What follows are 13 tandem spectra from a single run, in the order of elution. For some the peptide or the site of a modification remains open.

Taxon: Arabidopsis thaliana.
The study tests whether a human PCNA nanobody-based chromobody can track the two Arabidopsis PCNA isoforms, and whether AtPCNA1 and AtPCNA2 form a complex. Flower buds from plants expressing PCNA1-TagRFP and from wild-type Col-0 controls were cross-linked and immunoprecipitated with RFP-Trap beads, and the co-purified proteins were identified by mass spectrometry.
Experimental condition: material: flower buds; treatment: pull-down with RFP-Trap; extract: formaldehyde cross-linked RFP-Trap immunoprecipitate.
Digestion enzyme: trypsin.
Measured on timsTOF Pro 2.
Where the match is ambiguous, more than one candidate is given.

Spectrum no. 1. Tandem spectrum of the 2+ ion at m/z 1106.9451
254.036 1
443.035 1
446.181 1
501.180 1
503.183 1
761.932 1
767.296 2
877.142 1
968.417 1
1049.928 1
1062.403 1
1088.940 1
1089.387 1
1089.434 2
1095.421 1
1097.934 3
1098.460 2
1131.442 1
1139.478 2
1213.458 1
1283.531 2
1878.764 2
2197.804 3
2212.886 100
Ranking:
1) GGGYGSGGSSYGSGGGSYGSGGGGGGGR | 90%
Monoisotopic mass: 2211.8802 Da
Matched intensity: 84%
From protein: Keratin, type II cytoskeletal 1 (KRT1, P04264)
Protein positions: 522-549
Fragment annotation:
254.036 1 ?
443.035 1 ?
446.181 1 ?
501.180 1 ?
503.183 1 ?
761.932 1 ?
767.296 2 b10
877.142 1 ?
968.417 1 y12
1049.928 1 y26(2+)
1062.403 1 ?
1088.940 1 ?
1089.387 1 ?
1089.434 2 ?
1095.421 1 ?
1097.934 3 prec-18(2+)
1098.460 2 ?
1131.442 1 b14
1139.478 2 y15
1213.458 1 ?
1283.531 2 y17
1878.764 2 y24
2197.804 3 ?
2212.886 100 prec

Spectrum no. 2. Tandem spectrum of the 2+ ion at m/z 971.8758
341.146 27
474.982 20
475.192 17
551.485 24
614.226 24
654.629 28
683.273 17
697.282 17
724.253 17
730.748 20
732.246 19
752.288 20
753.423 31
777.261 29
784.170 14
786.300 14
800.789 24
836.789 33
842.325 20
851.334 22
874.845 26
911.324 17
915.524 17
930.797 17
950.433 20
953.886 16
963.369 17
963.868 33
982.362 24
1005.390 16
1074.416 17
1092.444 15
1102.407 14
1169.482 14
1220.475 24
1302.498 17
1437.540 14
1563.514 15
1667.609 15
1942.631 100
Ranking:
1) GGGGGGYGSGGSSYGSGGGSYGSGG | 60%
Fragment annotation:
341.146 27 ?
474.982 20 ?
475.192 17 ?
551.485 24 ?
614.226 24 ?
654.629 28 ?
683.273 17 ?
697.282 17 ?
724.253 17 ?
730.748 20 ?
732.246 19 ?
752.288 20 ?
753.423 31 ?
777.261 29 ?
784.170 14 ?
786.300 14 ?
800.789 24 ?
836.789 33 ?
842.325 20 y11
851.334 22 b12
874.845 26 ?
911.324 17 ?
915.524 17 ?
930.797 17 ?
950.433 20 ?
953.886 16 ?
963.369 17 prec-17(2+)
963.868 33 prec-17(2+) iso1
982.362 24 ?
1005.390 16 y12
1074.416 17 y13-18
1092.444 15 y13
1102.407 14 ?
1169.482 14 ?
1220.475 24 ?
1302.498 17 b17
1437.540 14 y18
1563.514 15 ?
1667.609 15 ?
1942.631 100 ?

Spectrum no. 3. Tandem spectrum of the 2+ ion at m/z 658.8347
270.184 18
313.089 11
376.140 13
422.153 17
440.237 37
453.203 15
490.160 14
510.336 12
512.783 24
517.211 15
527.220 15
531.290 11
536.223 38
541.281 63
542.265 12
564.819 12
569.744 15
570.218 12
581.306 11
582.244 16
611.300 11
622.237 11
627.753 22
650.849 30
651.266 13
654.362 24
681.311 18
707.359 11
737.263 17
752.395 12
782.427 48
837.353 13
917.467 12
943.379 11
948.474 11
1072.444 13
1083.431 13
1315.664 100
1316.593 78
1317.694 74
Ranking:
1) YEELQITAGRH | 99%
Monoisotopic mass: 1315.6521 Da
Matched intensity: 25%
Fragment annotation:
270.184 18 ?
313.089 11 ?
376.140 13 ?
422.153 17 b3
440.237 37 y4
453.203 15 ?
490.160 14 ?
510.336 12 ?
512.783 24 y9(2+)
517.211 15 ?
527.220 15 ?
531.290 11 ?
536.223 38 ?
541.281 63 y5
542.265 12 ?
564.819 12 ?
569.744 15 ?
570.218 12 ?
581.306 11 b10(2+)
582.244 16 ?
611.300 11 ?
622.237 11 ?
627.753 22 ?
650.849 30 ?
651.266 13 ?
654.362 24 y6
681.311 18 ?
707.359 11 ?
737.263 17 ?
752.395 12 ?
782.427 48 y7
837.353 13 ?
917.467 12 ?
943.379 11 ?
948.474 11 b8
1072.444 13 ?
1083.431 13 ?
1315.664 100 ?
1316.593 78 ?
1317.694 74 ?

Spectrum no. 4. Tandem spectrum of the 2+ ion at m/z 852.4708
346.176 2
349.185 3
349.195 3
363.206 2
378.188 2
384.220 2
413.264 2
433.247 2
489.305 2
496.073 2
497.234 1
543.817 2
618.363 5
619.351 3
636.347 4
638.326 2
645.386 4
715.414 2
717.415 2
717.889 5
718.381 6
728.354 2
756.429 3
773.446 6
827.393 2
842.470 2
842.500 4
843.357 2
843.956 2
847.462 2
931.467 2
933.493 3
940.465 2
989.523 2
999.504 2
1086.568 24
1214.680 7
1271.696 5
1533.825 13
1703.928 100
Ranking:
1) GIVYGKPTN(+0.98)QGVTQLK | 95%
Monoisotopic mass: 1702.9254 Da
Matched intensity: 79%
Fragment annotation:
346.176 2 ?
349.185 3 internal YGK
349.195 3 ?
363.206 2 ?
378.188 2 ?
384.220 2 ?
413.264 2 ?
433.247 2 b4
489.305 2 y4
496.073 2 ?
497.234 1 ?
543.817 2 ?
618.363 5 b6
619.351 3 ?
636.347 4 y12(2+)
638.326 2 ?
645.386 4 y6
715.414 2 b7
717.415 2 ?
717.889 5 y13(2+)
718.381 6 ?
728.354 2 ?
756.429 3 y7-17
773.446 6 y7
827.393 2 ?
842.470 2 ?
842.500 4 ?
843.357 2 ?
843.956 2 prec-17(2+)
847.462 2 ?
931.467 2 ?
933.493 3 ?
940.465 2 ?
989.523 2 y9
999.504 2 ?
1086.568 24 y10
1214.680 7 y11
1271.696 5 y12
1533.825 13 y14
1703.928 100 prec

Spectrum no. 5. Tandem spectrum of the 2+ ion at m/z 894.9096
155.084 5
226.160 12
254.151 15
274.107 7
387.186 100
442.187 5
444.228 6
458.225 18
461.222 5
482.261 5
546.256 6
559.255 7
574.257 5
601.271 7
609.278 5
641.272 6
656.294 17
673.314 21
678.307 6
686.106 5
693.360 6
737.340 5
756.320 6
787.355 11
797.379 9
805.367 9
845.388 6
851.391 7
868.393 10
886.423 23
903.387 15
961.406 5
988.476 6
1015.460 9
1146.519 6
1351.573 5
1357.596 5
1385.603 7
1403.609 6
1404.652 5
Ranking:
1) NVSTGDVNVEMNAAPGVD | 90%
Monoisotopic mass: 1787.7996 Da
Matched intensity: 58%
From protein: Keratin, type I cytoskeletal 10 (KRT10, P13645)
Protein positions: 296-313
Fragment annotation:
155.084 5 ?
226.160 12 ?
254.151 15 internal PGV
274.107 7 ?
387.186 100 y4
442.187 5 b5-17
444.228 6 ?
458.225 18 y5
461.222 5 ?
482.261 5 ?
546.256 6 ?
559.255 7 ?
574.257 5 ?
601.271 7 ?
609.278 5 ?
641.272 6 ?
656.294 17 b7-17
673.314 21 b7
678.307 6 ?
686.106 5 ?
693.360 6 ?
737.340 5 ?
756.320 6 ?
787.355 11 b8
797.379 9 ?
805.367 9 ?
845.388 6 ?
851.391 7 ?
868.393 10 ?
886.423 23 b9
903.387 15 y9
961.406 5 ?
988.476 6 ?
1015.460 9 b10
1146.519 6 b11
1351.573 5 ?
1357.596 5 ?
1385.603 7 b14-17
1403.609 6 ?
1404.652 5 ?

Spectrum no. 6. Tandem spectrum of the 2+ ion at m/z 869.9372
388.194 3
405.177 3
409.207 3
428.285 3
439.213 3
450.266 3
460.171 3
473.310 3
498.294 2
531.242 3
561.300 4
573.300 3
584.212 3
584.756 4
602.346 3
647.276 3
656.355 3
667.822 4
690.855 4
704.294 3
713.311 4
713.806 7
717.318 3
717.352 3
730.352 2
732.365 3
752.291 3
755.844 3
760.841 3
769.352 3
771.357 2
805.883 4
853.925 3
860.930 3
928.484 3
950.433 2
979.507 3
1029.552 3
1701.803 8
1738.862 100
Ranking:
1) KSN(+0.98)GQMLAINEIYEK | 40%
2) KSNGQ(+0.98)MLAINEIYEK | 5%
Fragment annotation for the leading candidate:
388.194 3 ?
405.177 3 ?
409.207 3 ?
428.285 3 ?
439.213 3 y3
450.266 3 ?
460.171 3 ?
473.310 3 ?
498.294 2 ?
531.242 3 ?
561.300 4 ?
573.300 3 ?
584.212 3 ?
584.756 4 ?
602.346 3 ?
647.276 3 b6
656.355 3 ?
667.822 4 y11-17(2+)
690.855 4 ?
704.294 3 ?
713.311 4 ?
713.806 7 ?
717.318 3 ?
717.352 3 ?
730.352 2 ?
732.365 3 b13(2+)
752.291 3 ?
755.844 3 ?
760.841 3 ?
769.352 3 ?
771.357 2 ?
805.883 4 y14(2+)
853.925 3 ?
860.930 3 prec-18(2+)
928.484 3 ?
950.433 2 ?
979.507 3 y8
1029.552 3 ?
1701.803 8 ?
1738.862 100 prec

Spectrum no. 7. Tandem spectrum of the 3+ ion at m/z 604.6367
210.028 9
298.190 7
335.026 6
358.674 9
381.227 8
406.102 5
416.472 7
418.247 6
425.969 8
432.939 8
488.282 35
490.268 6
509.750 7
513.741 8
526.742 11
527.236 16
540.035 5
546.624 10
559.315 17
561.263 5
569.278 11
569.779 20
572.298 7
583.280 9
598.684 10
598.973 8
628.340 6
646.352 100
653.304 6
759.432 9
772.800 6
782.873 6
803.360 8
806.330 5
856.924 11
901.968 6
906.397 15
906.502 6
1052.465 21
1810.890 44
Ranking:
1) VFDKDQN(+0.98)GFISAAELR selected as M+1 | 85%
Monoisotopic mass: 1809.8897 Da
Matched intensity: 54%
Fragment annotation:
210.028 9 ?
298.190 7 ?
335.026 6 ?
358.674 9 ?
381.227 8 ?
406.102 5 ?
416.472 7 ?
418.247 6 ?
425.969 8 ?
432.939 8 ?
488.282 35 y4
490.268 6 b4
509.750 7 ?
513.741 8 ?
526.742 11 b9(2+)
527.236 16 ?
540.035 5 ?
546.624 10 ?
559.315 17 y5
561.263 5 ?
569.278 11 ?
569.779 20 ?
572.298 7 ?
583.280 9 b10(2+)
598.684 10 ?
598.973 8 ?
628.340 6 y6-18
646.352 100 y6
653.304 6 b12-18(2+)
759.432 9 y7
772.800 6 ?
782.873 6 y14(2+)
803.360 8 ?
806.330 5 ?
856.924 11 ?
901.968 6 ?
906.397 15 ?
906.502 6 y8
1052.465 21 b9
1810.890 44 prec

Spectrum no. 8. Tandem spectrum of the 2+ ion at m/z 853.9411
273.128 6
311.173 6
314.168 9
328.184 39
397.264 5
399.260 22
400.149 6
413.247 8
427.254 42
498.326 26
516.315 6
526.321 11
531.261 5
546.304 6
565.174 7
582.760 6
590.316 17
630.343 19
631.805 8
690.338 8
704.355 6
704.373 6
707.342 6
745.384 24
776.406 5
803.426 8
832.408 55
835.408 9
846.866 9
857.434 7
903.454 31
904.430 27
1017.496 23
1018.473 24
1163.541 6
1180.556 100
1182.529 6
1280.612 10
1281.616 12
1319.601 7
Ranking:
1) VLDVVYNASNN(+0.98)ELVR selected as M+1 | 90%
Monoisotopic mass: 1704.8683 Da
Matched intensity: 66%
From protein: Small ribosomal subunit protein eS8z (RPS8A, Q93VG5)
Protein positions: 79-93
Fragment annotation:
273.128 6 ?
311.173 6 ?
314.168 9 internal DVV
328.184 39 b3
397.264 5 ?
399.260 22 a4
400.149 6 ?
413.247 8 ?
427.254 42 b4
498.326 26 a5
516.315 6 y4
526.321 11 b5
531.261 5 ?
546.304 6 ?
565.174 7 ?
582.760 6 ?
590.316 17 ?
630.343 19 ?
631.805 8 y11-17(2+)
690.338 8 ?
704.355 6 ?
704.373 6 ?
707.342 6 ?
745.384 24 y6
776.406 5 ?
803.426 8 b7
832.408 55 y7
835.408 9 ?
846.866 9 ?
857.434 7 b8-17
903.454 31 y8
904.430 27 ?
1017.496 23 y9
1018.473 24 ?
1163.541 6 y10-17
1180.556 100 y10
1182.529 6 ?
1280.612 10 ?
1281.616 12 ?
1319.601 7 b12

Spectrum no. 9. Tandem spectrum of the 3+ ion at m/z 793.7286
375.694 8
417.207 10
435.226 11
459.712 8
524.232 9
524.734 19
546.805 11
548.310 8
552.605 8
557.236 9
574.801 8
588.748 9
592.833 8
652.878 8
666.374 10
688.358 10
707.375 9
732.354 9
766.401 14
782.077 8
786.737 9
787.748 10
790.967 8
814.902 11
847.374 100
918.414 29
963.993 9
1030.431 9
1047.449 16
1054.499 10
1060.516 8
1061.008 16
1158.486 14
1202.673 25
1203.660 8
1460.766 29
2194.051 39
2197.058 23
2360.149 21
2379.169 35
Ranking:
1) LASYLDKVQALEEAN(+0.98)NDLENK selected as M+1 | 90%
Monoisotopic mass: 2377.1649 Da
Matched intensity: 62%
From protein: Keratin, type I cytoskeletal 9 (KRT9, P35527)
Protein positions: 164-184
Fragment annotation:
375.694 8 ?
417.207 10 b4-18
435.226 11 b4
459.712 8 y8(2+)
524.232 9 y9(2+)
524.734 19 y9(2+) iso1
546.805 11 ?
548.310 8 b5
552.605 8 ?
557.236 9 ?
574.801 8 ?
588.748 9 y10(2+)
592.833 8 b11-18(2+)
652.878 8 ?
666.374 10 b12(2+)
688.358 10 ?
707.375 9 ?
732.354 9 y6
766.401 14 b14(2+)
782.077 8 ?
786.737 9 ?
787.748 10 ?
790.967 8 ?
814.902 11 b15-18(2+)
847.374 100 y7
918.414 29 y8
963.993 9 ?
1030.431 9 y9-17
1047.449 16 y9
1054.499 10 ?
1060.516 8 ?
1061.008 16 ?
1158.486 14 y10-18
1202.673 25 b11
1203.660 8 ?
1460.766 29 b13
2194.051 39 y19
2197.058 23 ?
2360.149 21 ?
2379.169 35 ?

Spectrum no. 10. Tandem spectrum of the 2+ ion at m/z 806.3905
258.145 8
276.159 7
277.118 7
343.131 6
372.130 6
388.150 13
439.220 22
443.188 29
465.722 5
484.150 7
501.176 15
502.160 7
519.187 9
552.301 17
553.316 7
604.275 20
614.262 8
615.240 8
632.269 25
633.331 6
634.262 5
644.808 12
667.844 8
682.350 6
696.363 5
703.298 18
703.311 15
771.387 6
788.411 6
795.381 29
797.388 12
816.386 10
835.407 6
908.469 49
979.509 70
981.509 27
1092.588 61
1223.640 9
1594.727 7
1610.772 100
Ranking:
1) SN(+0.98)GQMLAINEIYEK selected as M+1 | 90%
Monoisotopic mass: 1609.7658 Da
Matched intensity: 75%
Fragment annotation:
258.145 8 y2-18
276.159 7 y2
277.118 7 ?
343.131 6 ?
372.130 6 ?
388.150 13 b4
439.220 22 y3
443.188 29 ?
465.722 5 ?
484.150 7 ?
501.176 15 b5-18
502.160 7 b5-17
519.187 9 b5
552.301 17 y4
553.316 7 ?
604.275 20 a6
614.262 8 b6-18
615.240 8 b6-17
632.269 25 b6
633.331 6 ?
634.262 5 ?
644.808 12 ?
667.844 8 y11-17(2+)
682.350 6 ?
696.363 5 ?
703.298 18 ?
703.311 15 b7
771.387 6 ?
788.411 6 ?
795.381 29 y6
797.388 12 prec-17(2+)
816.386 10 b8
835.407 6 ?
908.469 49 y7
979.509 70 y8
981.509 27 ?
1092.588 61 y9
1223.640 9 y10
1594.727 7 ?
1610.772 100 prec

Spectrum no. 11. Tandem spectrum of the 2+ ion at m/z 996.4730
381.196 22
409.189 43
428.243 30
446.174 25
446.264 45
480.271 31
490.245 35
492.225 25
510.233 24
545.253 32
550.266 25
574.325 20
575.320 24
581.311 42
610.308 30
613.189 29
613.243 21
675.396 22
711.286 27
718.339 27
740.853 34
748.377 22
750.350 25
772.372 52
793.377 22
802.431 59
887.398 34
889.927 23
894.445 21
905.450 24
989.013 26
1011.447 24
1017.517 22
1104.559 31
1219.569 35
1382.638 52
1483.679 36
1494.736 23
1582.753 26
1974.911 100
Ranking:
1) GFGFVTYDSSQEVQN(+0.98)AIK selected as M+1 | 70%
Fragment annotation:
381.196 22 a4
409.189 43 b4
428.243 30 ?
446.174 25 ?
446.264 45 y4
480.271 31 ?
490.245 35 b5-18
492.225 25 ?
510.233 24 ?
545.253 32 ?
550.266 25 ?
574.325 20 y5
575.320 24 ?
581.311 42 ?
610.308 30 ?
613.189 29 ?
613.243 21 ?
675.396 22 ?
711.286 27 ?
718.339 27 ?
740.853 34 ?
748.377 22 ?
750.350 25 ?
772.372 52 b7
793.377 22 ?
802.431 59 y7
887.398 34 b8
889.927 23 ?
894.445 21 ?
905.450 24 ?
989.013 26 ?
1011.447 24 ?
1017.517 22 y9
1104.559 31 y10
1219.569 35 y11
1382.638 52 y12
1483.679 36 y13
1494.736 23 ?
1582.753 26 y14
1974.911 100 ?

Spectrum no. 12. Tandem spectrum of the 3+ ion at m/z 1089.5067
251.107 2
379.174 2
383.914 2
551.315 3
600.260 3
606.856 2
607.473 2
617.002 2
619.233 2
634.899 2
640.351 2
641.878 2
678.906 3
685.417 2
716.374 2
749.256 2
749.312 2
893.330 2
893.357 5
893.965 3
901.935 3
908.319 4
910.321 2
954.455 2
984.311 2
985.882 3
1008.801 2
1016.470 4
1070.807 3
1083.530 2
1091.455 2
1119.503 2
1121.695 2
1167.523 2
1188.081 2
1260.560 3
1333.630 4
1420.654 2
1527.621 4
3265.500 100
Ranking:
1) DIENQYETQITQIEHEVSSSGQ(+0.98)EVQSSAK selected as M+1 | 50%
Fragment annotation:
251.107 2 ?
379.174 2 ?
383.914 2 ?
551.315 3 ?
600.260 3 b5
606.856 2 ?
607.473 2 ?
617.002 2 ?
619.233 2 ?
634.899 2 ?
640.351 2 ?
641.878 2 ?
678.906 3 ?
685.417 2 ?
716.374 2 ?
749.256 2 ?
749.312 2 ?
893.330 2 ?
893.357 5 ?
893.965 3 ?
901.935 3 y17(2+)
908.319 4 ?
910.321 2 ?
954.455 2 ?
984.311 2 ?
985.882 3 ?
1008.801 2 ?
1016.470 4 y19(2+)
1070.807 3 ?
1083.530 2 ?
1091.455 2 ?
1119.503 2 ?
1121.695 2 ?
1167.523 2 ?
1188.081 2 ?
1260.560 3 ?
1333.630 4 y24(2+)
1420.654 2 ?
1527.621 4 ?
3265.500 100 prec

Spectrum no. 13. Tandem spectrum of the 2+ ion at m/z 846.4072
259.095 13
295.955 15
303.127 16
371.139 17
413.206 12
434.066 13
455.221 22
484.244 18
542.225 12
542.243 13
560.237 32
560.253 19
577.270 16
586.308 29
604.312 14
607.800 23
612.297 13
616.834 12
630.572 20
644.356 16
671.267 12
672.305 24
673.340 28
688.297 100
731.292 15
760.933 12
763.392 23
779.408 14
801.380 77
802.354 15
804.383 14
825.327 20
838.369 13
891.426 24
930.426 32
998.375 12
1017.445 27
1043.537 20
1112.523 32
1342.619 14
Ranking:
1) ADLEMQIESLTEELA | 90%
Monoisotopic mass: 1690.7971 Da
Matched intensity: 42%
From protein: Keratin, type I cytoskeletal 10 (KRT10, P13645)
Protein positions: 267-281
Fragment annotation:
259.095 13 ?
295.955 15 ?
303.127 16 ?
371.139 17 ?
413.206 12 ?
434.066 13 ?
455.221 22 ?
484.244 18 ?
542.225 12 b5-18
542.243 13 ?
560.237 32 b5
560.253 19 ?
577.270 16 ?
586.308 29 ?
604.312 14 ?
607.800 23 ?
612.297 13 ?
616.834 12 ?
630.572 20 ?
644.356 16 ?
671.267 12 b6-17
672.305 24 ?
673.340 28 ?
688.297 100 b6
731.292 15 ?
760.933 12 ?
763.392 23 ?
779.408 14 ?
801.380 77 b7
802.354 15 ?
804.383 14 ?
825.327 20 ?
838.369 13 ?
891.426 24 y8
930.426 32 b8
998.375 12 ?
1017.445 27 b9
1043.537 20 ?
1112.523 32 b10-18
1342.619 14 b12-18